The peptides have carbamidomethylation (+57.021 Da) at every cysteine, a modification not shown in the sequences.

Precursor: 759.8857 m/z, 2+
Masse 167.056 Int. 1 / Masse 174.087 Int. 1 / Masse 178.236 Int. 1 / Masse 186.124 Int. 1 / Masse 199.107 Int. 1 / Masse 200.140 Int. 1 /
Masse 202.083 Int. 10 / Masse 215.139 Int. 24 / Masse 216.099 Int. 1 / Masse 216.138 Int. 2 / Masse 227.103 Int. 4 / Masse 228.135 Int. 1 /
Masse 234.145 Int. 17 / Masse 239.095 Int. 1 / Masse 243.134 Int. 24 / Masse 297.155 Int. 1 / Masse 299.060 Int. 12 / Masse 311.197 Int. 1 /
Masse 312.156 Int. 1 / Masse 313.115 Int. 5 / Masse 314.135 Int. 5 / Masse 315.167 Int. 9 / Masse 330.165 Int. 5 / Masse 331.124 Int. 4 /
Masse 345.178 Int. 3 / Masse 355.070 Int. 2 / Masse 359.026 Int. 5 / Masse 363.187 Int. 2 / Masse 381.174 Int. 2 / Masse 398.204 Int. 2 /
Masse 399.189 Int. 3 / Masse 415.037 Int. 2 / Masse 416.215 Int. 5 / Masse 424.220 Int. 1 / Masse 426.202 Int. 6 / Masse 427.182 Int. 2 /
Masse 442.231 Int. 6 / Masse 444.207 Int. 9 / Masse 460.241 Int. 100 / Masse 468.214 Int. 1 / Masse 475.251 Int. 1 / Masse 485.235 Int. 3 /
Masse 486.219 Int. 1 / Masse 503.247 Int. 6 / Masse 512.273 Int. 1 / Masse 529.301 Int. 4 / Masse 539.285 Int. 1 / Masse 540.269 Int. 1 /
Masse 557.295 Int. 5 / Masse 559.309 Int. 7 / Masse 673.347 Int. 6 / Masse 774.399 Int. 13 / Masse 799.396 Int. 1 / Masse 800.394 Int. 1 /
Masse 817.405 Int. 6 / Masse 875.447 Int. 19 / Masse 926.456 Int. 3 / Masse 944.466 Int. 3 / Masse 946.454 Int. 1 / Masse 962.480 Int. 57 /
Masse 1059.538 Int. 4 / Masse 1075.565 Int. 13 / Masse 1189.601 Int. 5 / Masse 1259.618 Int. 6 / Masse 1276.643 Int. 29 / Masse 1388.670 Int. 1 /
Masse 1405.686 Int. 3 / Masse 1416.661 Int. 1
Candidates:
1. IESNLSTTNVPESK - 0.99
Molecular formula: C63H107N17O26; Error: -0.3 ppm; Bond coverage: 12 of 13; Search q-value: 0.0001; Measured neutral mass: 1517.757 Da
Peaks accounted for:
m/z 174.087: internal SN-CO
m/z 199.107: internal PE-CO
m/z 200.140: internal NL-CO
m/z 202.083: internal SN
m/z 215.139: a2
m/z 216.099: internal TN
m/z 227.103: internal PE
m/z 228.135: internal NL
m/z 234.145: y2
m/z 243.134: b2
m/z 297.155: internal SNL-H2O
m/z 312.156: b3-H2O
m/z 313.115: internal ESN-H2O
m/z 314.135: internal PES
m/z 315.167: internal SNL
m/z 330.165: b3
m/z 331.124: internal ESN
m/z 345.178: y3-H2O
m/z 363.187: y3
m/z 416.215: a4
m/z 426.202: b4-H2O
m/z 427.182: b4-NH3
m/z 442.231: y4-H2O
m/z 444.207: b4
m/z 460.241: y4
m/z 529.301: a5
m/z 539.285: b5-H2O
m/z 540.269: b5-NH3
m/z 557.295: b5
m/z 559.309: y5
m/z 673.347: y6
m/z 774.399: y7
m/z 875.447: y8
m/z 944.466: y9-H2O
m/z 962.480: y9
m/z 1059.538: b10
m/z 1075.565: y10
m/z 1189.601: y11
m/z 1259.618: y12-NH3
m/z 1276.643: y12
m/z 1388.670: y13-NH3
m/z 1405.686: y13

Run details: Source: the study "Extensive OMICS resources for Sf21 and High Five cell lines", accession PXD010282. Organisms in this study: Spodoptera frugiperda and Trichoplusia ni. Conditions of this sample: strain: High Five; material: cells; extract: tryptic peptides, high pH reversed-phase prefractionated; method: MaxQuant Andromeda peak list, HCD FTMS. Proteins were digested with trypsin. The peak lists were processed by MaxQuant, which moves fragments of known charge to their 1+ m/z.